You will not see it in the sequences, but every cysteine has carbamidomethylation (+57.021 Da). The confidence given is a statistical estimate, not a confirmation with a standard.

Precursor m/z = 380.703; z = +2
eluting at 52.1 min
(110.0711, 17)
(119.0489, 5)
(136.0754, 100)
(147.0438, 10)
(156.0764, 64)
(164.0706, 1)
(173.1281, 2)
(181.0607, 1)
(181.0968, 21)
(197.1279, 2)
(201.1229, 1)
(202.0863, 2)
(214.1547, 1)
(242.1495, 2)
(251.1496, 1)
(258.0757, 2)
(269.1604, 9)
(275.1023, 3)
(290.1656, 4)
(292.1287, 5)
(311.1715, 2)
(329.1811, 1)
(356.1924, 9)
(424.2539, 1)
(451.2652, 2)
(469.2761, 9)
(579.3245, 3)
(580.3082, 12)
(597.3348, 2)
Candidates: {"YGASLLH": 0.95}
Mods: none; Formula: C35H53N9O10; Share of listed intensity explained: 75%; Bonds covered: 4 of 6; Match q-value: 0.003
Peak labels:
imm H	110.0711
imm Y	136.0754
y1	156.0764
SL-CO internal	173.1281
SL internal	201.1229
y2-H2O	251.1496
y2	269.1604
y6-H2O++	290.1656
b3	292.1287
GASL internal	329.1811
y4-H2O	451.2652
y4	469.2761
y6-H2O	579.3245
y6	597.3348

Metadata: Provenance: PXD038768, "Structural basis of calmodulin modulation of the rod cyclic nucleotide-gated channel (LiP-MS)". Sampled organism(s): Bos taurus. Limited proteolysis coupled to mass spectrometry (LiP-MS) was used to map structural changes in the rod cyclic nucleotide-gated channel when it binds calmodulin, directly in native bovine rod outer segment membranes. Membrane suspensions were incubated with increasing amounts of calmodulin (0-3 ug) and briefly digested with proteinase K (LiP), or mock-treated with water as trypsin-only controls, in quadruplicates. Experimental condition: material: rod outer segment membranes. Enzymatic digestion was performed using trypsin. MS2 spectra: HCD, acquired on Orbitrap Exploris 480.